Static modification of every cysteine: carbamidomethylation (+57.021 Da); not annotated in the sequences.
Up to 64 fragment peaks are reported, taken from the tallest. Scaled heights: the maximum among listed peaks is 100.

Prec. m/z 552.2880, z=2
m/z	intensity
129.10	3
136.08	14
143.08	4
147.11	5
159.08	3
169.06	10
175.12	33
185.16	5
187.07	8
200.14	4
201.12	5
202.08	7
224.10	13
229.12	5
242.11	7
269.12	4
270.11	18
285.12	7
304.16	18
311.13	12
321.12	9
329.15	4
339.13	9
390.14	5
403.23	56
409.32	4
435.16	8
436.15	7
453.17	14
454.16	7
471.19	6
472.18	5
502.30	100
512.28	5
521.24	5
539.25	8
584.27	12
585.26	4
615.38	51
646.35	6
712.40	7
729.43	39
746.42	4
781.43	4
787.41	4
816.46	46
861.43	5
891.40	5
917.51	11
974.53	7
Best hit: EGTSNIVVER
How sure: 0.99
Also possible: n/a
Modified residues: none; Formula: C45H78N14O18; Mass error: -0.4 ppm; Share of listed intensity explained: 69%; Bonds covered: 9 of 9; Observed mass: 1102.561 Da; Residues whose order the peaks leave open: none
Annotated peaks: 175.12 = y(1), 304.16 = y(2), 403.23 = y(3), 502.30 = y(4), 615.38 = y(5), 729.43 = y(6), 816.46 = y(7), 917.51 = y(8), 974.53 = y(9), 187.07 = b(2), 712.40 = y(6)-NH3, 169.06 = b(2)-H2O, 270.11 = b(3)-H2O, 471.19 = b(5)-H2O, 584.27 = b(6)-H2O, 159.08 = a(2), 201.12 = int. VE-CO, 202.08 = int. SN, 229.12 = int. VE

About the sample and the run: Proteins were proteolysed with trypsin. MS/MS on Q Exactive HF, fragmentation by HCD.